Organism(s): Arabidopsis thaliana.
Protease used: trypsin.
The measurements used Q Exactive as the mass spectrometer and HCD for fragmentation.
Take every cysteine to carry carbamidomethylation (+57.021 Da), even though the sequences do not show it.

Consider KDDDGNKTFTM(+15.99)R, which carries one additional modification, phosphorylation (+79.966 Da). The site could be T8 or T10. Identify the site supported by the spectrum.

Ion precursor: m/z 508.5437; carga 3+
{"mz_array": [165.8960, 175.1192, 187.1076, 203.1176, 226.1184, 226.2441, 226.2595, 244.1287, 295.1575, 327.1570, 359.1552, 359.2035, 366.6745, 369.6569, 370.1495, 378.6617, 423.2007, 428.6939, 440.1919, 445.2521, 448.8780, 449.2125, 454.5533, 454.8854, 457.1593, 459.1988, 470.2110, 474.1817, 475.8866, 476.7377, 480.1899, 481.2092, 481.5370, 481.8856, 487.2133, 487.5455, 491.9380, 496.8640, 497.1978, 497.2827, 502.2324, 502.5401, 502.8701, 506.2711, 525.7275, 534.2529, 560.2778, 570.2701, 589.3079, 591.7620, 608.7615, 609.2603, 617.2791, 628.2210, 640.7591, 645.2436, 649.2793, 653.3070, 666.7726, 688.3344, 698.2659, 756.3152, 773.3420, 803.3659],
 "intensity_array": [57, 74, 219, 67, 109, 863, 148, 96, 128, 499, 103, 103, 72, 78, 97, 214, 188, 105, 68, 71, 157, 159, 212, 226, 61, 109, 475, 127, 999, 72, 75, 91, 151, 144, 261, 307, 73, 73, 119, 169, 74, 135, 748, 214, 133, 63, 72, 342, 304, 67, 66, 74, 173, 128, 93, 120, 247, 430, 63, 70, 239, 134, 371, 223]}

The modification is placed on T8, which gives KDDDGNKT(+79.97)FTM(+15.99)R. Looking at y3 at 423.2007 and y4 at 570.2701, the match is with T8, not with T10.

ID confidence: near certain
Assignments: y1 (175.1192); b2-18 (226.1184); b2 (244.1287); y5-98^2 (327.1570); b3 (359.1552); y3-64 (359.2035); b7-17^2 (378.6617); y3 (423.2007); b8-98^2 (428.6939); y6^2 (440.1919); b4-17 (457.1593); b4 (474.1817); prec-98^3 (475.8866); y8-98^2 (476.7377); prec-64^3 (487.2133); prec-64^3 isotope (487.5455); b9-98^2 (502.2324); prec-18^3 (502.5401); prec-17^3 (502.8701); y4-64 (506.2711); y8^2 (525.7275); y9-98^2 (534.2529); y4 (570.2701); y10-98^2 (591.7620); b6-17 (628.2210); y10^2 (640.7591); b6 (645.2436); y11-98^2 (649.2793); y5-98 (653.3070); y11^2 (698.2659); b7-17 (756.3152); b7 (773.3420)